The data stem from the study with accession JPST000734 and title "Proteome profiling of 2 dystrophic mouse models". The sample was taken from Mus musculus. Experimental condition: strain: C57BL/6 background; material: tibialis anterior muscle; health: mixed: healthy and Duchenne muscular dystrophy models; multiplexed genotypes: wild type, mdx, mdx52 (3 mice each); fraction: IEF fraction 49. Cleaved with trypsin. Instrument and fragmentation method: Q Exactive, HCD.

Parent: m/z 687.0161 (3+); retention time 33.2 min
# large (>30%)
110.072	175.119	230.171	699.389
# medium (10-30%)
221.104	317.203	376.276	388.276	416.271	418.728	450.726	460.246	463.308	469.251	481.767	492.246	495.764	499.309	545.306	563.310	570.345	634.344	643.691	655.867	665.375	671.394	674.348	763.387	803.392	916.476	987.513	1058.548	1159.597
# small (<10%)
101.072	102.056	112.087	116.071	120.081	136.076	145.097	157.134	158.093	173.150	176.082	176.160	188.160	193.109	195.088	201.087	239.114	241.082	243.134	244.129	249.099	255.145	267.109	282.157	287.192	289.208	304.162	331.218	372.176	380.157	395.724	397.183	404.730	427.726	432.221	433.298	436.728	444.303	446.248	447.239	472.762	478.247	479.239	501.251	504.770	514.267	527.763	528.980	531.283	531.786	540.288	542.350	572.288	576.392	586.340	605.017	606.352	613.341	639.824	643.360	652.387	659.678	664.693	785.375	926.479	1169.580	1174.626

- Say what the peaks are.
  175.119 is y1, 304.162 is y2, 432.221 is y3, 545.306 is y4, 674.348 is y5, 803.392 is y6, 916.476 is y7, 987.513 is y8, 1058.548 is y9, 1159.597 is y10, 317.203 is b1, 416.271 is b2, 563.310 is b3, 634.344 is b4, 763.387 is b5, 450.726 is b6++, 501.251 is b7++, 572.288 is b9++, 158.093 is y1-NH3, 785.375 is y6-H2O, 639.824 is y11-H2O++, 499.309 is b3-CH4SO, 570.345 is b4-CH4SO, 699.389 is b5-CH4SO, 492.246 is b7-H2O++, 527.763 is b8-H2O++, 289.208 is a1, 388.276 is a2, 606.352 is a4, 201.087 is int(AE), 221.104 is int(HT-H2O), 239.114 is int(HT), 243.134 is int(LE), 244.129 is int(TAA), 249.099 is int(EH-H2O), 267.109 is int(EH), 372.176 is int(LEE), 101.072 is immonium Q, 102.056 is immonium E, 110.072 is immonium H, 112.087 is immonium R-NH3, 230.171 is cleaved tag

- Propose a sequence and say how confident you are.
  [+229.1629]-SVM[+15.9949]AEHTAALEELQER, 99%

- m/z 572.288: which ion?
  The ion observed at m/z 572.288 is b9++. It represents the first 9 residues (SVMAEHTAA), charge 2+.

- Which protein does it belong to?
  Limbin (Evc2, Q8K1G2), residues 622 to 637.